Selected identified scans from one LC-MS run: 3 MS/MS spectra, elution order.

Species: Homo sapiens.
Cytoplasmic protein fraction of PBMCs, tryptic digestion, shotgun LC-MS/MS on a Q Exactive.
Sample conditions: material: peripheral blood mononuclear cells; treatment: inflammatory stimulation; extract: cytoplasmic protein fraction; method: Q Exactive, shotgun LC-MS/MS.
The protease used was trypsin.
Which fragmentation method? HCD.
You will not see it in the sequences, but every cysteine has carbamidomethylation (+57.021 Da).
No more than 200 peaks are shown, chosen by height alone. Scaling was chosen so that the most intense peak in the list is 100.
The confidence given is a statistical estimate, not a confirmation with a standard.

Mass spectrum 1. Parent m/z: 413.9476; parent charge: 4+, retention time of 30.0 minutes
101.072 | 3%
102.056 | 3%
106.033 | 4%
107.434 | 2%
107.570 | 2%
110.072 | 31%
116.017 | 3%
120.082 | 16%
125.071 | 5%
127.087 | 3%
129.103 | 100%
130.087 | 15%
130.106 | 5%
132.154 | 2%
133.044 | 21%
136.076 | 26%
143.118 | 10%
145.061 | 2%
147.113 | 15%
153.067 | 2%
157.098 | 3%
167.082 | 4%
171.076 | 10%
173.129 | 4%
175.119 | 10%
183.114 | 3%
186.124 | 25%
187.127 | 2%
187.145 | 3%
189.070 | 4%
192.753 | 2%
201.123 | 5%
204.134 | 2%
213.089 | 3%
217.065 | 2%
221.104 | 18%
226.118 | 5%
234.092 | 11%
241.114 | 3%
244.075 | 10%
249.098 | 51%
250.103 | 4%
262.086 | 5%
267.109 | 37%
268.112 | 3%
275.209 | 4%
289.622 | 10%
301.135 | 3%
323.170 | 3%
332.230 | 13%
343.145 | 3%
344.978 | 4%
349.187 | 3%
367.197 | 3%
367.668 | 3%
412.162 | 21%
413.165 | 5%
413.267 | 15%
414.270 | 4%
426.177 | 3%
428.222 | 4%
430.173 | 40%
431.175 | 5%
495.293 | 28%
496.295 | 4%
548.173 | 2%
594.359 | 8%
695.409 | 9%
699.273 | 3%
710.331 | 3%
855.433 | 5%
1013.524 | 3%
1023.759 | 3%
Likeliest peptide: EHYPN[+0.9840]GVCTVYGKK
Assignment confidence: 99%
Next best: none in contention
Peak labels: 147.113: y1, 275.209: y2, 332.230: y3, 495.293: y4, 594.359: y5, 695.409: y6, 855.433: y7, 428.222: y7(2+), 267.109: b2, 430.173: b3, 699.273: b6, 129.103: y1-18, 130.087: y1-17, 249.098: b2-18, 412.162: b3-18, 102.056: a1, 157.098: internal GV, 173.129: internal TV-28, 183.114: internal TV-18, 186.124: internal GK, 201.123: internal TV, 213.089: internal PN[+0.9840], 234.092: internal CT-28, 244.075: internal CT-18, 262.086: internal CT, 349.187: internal YGK, 110.072: Imm-H, 133.044: Imm-C(cam), 136.076: Imm-Y, 130.106: y1-18 isotope, 187.127: internal GK isotope, 250.103: b2-18 isotope, 268.112: b2 isotope, 413.165: b3-18 isotope, 431.175: b3 isotope, 496.295: y4 isotope

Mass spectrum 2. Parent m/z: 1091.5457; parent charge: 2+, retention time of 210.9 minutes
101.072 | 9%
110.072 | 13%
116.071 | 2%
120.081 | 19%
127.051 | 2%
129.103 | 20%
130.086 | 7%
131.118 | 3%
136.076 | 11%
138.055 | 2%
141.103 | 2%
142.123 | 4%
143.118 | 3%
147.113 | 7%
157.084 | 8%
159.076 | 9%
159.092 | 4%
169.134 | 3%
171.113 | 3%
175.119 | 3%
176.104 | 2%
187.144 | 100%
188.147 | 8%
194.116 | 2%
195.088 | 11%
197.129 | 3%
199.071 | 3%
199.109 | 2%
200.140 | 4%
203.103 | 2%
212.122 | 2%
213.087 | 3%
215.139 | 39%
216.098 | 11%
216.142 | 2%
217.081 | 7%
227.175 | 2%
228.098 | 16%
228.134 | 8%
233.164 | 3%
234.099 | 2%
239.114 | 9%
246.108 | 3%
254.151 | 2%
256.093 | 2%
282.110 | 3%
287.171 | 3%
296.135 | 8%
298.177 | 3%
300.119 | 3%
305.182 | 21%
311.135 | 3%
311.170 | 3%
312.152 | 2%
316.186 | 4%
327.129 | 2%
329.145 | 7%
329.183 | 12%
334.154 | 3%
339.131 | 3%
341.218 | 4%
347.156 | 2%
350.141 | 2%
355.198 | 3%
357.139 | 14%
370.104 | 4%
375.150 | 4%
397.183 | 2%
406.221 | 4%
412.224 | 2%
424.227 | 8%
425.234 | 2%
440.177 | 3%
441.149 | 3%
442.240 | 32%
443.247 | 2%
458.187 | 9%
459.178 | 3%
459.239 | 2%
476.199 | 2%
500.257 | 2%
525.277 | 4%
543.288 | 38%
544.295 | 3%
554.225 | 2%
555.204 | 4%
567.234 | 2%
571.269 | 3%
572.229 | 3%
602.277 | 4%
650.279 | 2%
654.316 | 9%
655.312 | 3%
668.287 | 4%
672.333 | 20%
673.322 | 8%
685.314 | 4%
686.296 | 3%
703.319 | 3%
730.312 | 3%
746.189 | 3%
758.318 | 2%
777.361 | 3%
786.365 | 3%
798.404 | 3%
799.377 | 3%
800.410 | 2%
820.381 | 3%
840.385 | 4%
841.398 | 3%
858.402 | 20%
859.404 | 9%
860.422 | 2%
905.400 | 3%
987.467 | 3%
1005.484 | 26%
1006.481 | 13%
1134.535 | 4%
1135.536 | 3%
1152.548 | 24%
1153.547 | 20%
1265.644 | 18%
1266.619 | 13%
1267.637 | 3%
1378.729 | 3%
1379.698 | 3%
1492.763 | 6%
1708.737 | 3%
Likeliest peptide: TITGSETNLLFFWETHGTK
Assignment confidence: 99%
Next best: none in contention
Peak labels: 147.113: y1, 305.182: y3, 442.240: y4, 543.288: y5, 672.333: y6, 858.402: y7, 1005.484: y8, 1152.548: y9, 1265.644: y10, 1378.729: y11, 1492.763: y12, 215.139: b2, 316.186: b3, 129.103: y1-18, 130.086: y1-17, 287.171: y3-18, 424.227: y4-18, 525.277: y5-18, 654.316: y6-18, 655.312: y6-17, 987.467: y8-18, 1134.535: y9-18, 197.129: b2-18, 298.177: b3-18, 355.198: b4-18, 571.269: b6-18, 786.365: b8-18, 187.144: a2, 159.076: internal TG, 195.088: internal HG, 199.071: internal SE-18, 200.140: internal NL-28, 216.098: internal TN, 217.081: internal SE, 227.175: internal LL, 228.098: internal TGS-18, 228.134: internal NL, 239.114: internal TH, 246.108: internal TGS, 296.135: internal THG, 311.170: internal TNL-18, 329.183: internal TNL, 334.154: internal FW, 341.218: internal NLL, 375.150: internal TGSE, 397.183: internal THGT, 110.072: Imm-H, 120.081: Imm-F, 159.092: Imm-W, 188.147: a2 isotope, 216.142: b2 isotope, 425.234: y4-18 isotope, 443.247: y4 isotope, 544.295: y5 isotope, 859.404: y7 isotope, 1006.481: y8 isotope, 1135.536: y9-18 isotope, 1153.547: y9 isotope

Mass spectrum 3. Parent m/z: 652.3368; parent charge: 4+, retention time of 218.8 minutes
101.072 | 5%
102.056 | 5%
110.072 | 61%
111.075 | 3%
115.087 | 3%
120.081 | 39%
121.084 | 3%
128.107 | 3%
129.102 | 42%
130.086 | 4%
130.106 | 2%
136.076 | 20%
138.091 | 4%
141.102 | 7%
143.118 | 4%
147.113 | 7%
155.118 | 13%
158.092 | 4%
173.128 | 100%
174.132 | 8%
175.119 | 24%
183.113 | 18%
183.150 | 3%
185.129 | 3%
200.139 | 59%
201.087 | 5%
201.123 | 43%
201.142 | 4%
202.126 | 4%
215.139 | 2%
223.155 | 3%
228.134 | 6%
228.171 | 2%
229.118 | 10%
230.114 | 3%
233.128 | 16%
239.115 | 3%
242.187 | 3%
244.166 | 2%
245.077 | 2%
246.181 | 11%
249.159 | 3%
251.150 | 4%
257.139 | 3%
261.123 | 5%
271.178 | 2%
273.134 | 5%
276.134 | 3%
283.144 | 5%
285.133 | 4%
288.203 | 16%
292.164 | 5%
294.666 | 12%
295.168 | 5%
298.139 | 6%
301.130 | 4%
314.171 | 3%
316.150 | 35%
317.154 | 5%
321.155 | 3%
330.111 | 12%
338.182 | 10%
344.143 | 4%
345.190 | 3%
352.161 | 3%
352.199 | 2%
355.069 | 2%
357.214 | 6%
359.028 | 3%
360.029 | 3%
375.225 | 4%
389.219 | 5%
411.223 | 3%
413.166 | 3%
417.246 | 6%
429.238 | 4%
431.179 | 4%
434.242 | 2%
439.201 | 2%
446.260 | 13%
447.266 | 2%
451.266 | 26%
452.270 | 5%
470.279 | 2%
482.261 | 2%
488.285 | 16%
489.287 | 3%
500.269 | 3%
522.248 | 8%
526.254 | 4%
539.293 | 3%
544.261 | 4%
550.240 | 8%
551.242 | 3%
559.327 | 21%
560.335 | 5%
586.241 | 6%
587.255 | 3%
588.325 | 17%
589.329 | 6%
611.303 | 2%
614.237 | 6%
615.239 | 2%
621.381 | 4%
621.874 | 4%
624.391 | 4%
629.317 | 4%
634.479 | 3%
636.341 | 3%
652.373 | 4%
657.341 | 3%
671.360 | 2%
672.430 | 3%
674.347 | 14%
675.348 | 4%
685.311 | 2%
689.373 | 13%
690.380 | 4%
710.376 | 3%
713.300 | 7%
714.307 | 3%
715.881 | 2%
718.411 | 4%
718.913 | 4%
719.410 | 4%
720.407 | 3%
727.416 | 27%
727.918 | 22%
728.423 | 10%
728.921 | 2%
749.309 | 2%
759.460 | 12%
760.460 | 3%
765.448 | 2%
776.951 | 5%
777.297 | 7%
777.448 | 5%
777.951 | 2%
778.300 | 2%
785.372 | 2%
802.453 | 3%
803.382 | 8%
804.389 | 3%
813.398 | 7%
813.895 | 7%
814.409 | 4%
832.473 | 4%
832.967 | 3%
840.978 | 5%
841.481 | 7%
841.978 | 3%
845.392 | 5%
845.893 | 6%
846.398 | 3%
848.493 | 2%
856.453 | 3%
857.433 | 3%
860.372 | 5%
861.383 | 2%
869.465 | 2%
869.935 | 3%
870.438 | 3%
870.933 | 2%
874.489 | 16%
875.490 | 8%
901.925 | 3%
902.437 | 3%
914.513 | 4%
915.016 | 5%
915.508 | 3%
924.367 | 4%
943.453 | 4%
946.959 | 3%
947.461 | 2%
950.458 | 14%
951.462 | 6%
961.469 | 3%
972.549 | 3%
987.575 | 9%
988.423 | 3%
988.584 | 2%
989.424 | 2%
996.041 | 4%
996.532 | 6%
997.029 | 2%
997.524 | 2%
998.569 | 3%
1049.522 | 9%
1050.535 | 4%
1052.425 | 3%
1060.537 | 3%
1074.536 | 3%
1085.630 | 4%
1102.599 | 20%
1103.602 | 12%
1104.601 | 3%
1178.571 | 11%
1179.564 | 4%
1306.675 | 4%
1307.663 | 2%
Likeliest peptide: Q[+0.9840]AMFHYFQVPDRLGILTHLYR
Assignment confidence: 98%
Next best: none in contention
Peak labels: 175.119: y1, 338.182: y2, 451.266: y3, 588.325: y4, 294.666: y4(2+), 689.373: y5, 345.190: y5(2+), 802.453: y6, 621.381: y10(2+), 727.416: y12(2+), 776.951: y13(2+), 840.978: y14(2+), 914.513: y15(2+), 996.041: y16(2+), 201.087: b2, 158.092: y1-17, 321.155: y2-17, 434.242: y3-17, 671.360: y5-18, 718.411: y12-18(2+), 832.473: y14-17(2+), 102.056: a1, 352.199: internal LTH, 439.201: internal YFQ, 539.293: internal PDRLG, 652.373: internal PDRLGI, 101.072: Imm-Q, 110.072: Imm-H, 120.081: Imm-F, 136.076: Imm-Y, 111.075: Imm-H isotope, 121.084: Imm-F isotope, 295.168: y4(2+) isotope, 452.270: y3 isotope, 589.329: y4 isotope, 690.380: y5 isotope, 718.913: y12-18(2+) isotope, 719.410: y12-18(2+) 2nd isotope, 727.918: y12(2+) isotope, 728.423: y12(2+) 2nd isotope, 728.921: y12(2+) 3rd isotope, 777.448: y13(2+) isotope, 777.951: y13(2+) 2nd isotope, 841.481: y14(2+) isotope, 841.978: y14(2+) 2nd isotope, 915.016: y15(2+) isotope